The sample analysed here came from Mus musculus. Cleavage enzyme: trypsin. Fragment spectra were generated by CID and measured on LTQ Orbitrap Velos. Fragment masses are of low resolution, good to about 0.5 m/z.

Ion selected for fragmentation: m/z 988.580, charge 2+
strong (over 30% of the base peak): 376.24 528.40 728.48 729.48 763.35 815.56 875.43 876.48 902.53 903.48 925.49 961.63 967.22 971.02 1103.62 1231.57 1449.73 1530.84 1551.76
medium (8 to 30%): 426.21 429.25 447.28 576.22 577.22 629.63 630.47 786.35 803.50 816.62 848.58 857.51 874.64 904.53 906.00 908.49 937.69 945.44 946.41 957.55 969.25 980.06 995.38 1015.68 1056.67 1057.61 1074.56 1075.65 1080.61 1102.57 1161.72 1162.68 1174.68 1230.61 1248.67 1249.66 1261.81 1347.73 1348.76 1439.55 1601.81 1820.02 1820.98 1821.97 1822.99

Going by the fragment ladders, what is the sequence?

From precursor m/z 988.580 and charge 2+, the neutral mass comes to 1975.145 Da.

y ladder from the C-terminus, baseline water + proton = 19.018:
y1 376.24: +357.22 = K(+229.16)
y2 447.28: +71.04 = A
y? 728.48: +281.20 = an unread stretch
y? 815.56: +87.08 = S
y? 902.53: +86.97 = S
y? 1015.68: +113.15 = L/I
y? 1102.57: +86.89 = S
y? 1347.73: +245.16 = a gap, perhaps M + N
Remaining mass between the last y ion and MH+: 628.42 = an unread stretch

The b ladder begins at 1.007 (a proton) and is read from the N-terminus:
b? 429.25: +428.24 = a gap, perhaps A + Q, after taking off the terminal +229.16
b? 528.40: +99.15 = V
b? 803.50: +275.10 = a gap, perhaps F + Q, or M(+15.99) + Q
b? 961.63: +158.13 = a gap, perhaps A + S, or G + T
b? 1074.56: +112.93 = L/I
b? 1161.72: +87.16 = S
b? 1248.67: +86.95 = S

Given the precursor mass, the b ion at 528.40 and the y ion at 1347.73 break bonds that are 101.03 apart: T
Given the precursor mass, the b ion at 803.50 and the y ion at 1347.73 break bonds that are 174.07 apart: a mass that would fit S + S
Given the precursor mass, the b ion at 803.50 and the y ion at 1102.57 break bonds that are 71.09 apart: A

Sequence with mass gaps: [428.24]VT[174.07]ASLSS[281.20]AK[+229.1629]. L is written for L/I.

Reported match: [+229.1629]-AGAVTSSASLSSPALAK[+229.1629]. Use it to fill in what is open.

428.24 Da is [+229.1629]-AGA, whose residues add up to 428.259.
174.07 Da is SS, whose residues add up to 174.064.
281.20 Da is PAL, whose residues add up to 281.174.
Whole peptide: calculated 1975.136 Da, measured 1975.145.

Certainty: very high, 99%
Labelled peaks: 961.63 (b_9) | 728.48 (y_5) | 902.53 (y_7) | 815.56 (y_6) | 528.40 (b_4) | 376.24 (y_1) | 1530.84 (y_14-NH3) | 1102.57 (y_9) | 816.62 (y_6 isotope) | 1230.61 (b_12-H2O) | 429.25 (b_3) | 1056.67 (b_10-H2O) | 1015.68 (y_8) | 1601.81 (y_15-NH3) | 1057.61 (b_10-H2O isotope) | 447.28 (y_2) | 1074.56 (b_10) | 1161.72 (b_11) | 803.50 (b_7) | 1248.67 (b_12) | 1347.73 (y_12)